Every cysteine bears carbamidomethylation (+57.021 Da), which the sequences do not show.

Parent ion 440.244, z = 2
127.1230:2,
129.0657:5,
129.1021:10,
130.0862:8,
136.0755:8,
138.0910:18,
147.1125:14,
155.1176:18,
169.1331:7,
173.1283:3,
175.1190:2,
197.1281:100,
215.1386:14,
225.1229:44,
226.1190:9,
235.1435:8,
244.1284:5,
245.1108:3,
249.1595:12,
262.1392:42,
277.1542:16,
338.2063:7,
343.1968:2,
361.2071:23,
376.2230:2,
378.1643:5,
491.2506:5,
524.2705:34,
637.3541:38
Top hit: (+42.01)-SIIYVDK
Confidence: 99%
Mods: acetylation on the N-terminus
Share of listed intensity explained: 63%
Bonds covered: 5 of 6
Protein's organism: Homo sapiens
Residues the ladder does not order: S1-I2
Peaks accounted for:
m/z 225.1229: b2-H2O
m/z 262.1392: y2
m/z 637.3541: y5
m/z 524.2705: y4
m/z 361.2071: y3
m/z 277.1542: IY internal
m/z 215.1386: a2
m/z 147.1125: y1
m/z 249.1595: IY-CO internal
m/z 129.1021: y1-H2O
m/z 130.0862: y1-NH3
m/z 136.0755: immonium Y
m/z 338.2063: b3-H2O
m/z 378.1643: YVD internal
m/z 244.1284: y2-H2O
m/z 491.2506: IYVD internal
m/z 245.1108: y2-NH3
m/z 376.2230: IYV internal
m/z 343.1968: y3-H2O

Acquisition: Taxonomy: Homo sapiens. Protein cleavage by trypsin. Precursors were fragmented using HCD.